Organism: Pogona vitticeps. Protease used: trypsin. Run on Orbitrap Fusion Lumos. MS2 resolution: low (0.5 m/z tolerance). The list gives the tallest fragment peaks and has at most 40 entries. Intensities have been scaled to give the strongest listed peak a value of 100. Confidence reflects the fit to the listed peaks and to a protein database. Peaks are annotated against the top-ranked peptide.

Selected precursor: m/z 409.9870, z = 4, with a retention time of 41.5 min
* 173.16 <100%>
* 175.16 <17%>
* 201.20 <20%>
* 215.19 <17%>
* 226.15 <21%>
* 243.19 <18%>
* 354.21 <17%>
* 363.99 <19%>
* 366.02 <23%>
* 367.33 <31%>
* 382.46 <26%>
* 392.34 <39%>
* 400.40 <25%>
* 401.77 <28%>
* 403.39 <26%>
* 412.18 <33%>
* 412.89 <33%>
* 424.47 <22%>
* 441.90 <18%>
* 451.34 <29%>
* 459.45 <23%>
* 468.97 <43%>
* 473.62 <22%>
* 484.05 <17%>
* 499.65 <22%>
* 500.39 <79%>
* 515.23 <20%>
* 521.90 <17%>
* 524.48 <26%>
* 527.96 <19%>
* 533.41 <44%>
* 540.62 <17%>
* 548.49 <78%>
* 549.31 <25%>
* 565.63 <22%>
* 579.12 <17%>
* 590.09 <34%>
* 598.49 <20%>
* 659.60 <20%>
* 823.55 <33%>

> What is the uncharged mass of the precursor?
M = (m/z − 1.00728) × 4 = 1635.919 Da.

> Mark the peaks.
{"a2": 173.16, "b2": 201.20, "y6(2+)": 363.99, "y7(2+)": 412.18, "y8(2+)": 468.97, "y9-H2O(2+)": 524.48, "y9(2+)": 533.41, "y10(2+)": 590.09, "y5": 598.49, "y7": 823.55}

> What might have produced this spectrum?
SLEELELPKHSKVK (confidence 99%)

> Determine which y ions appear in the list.
y5, y6, y7, y8, y9 and y10.

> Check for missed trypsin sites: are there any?
Count: 2. Location: after K9 and K12.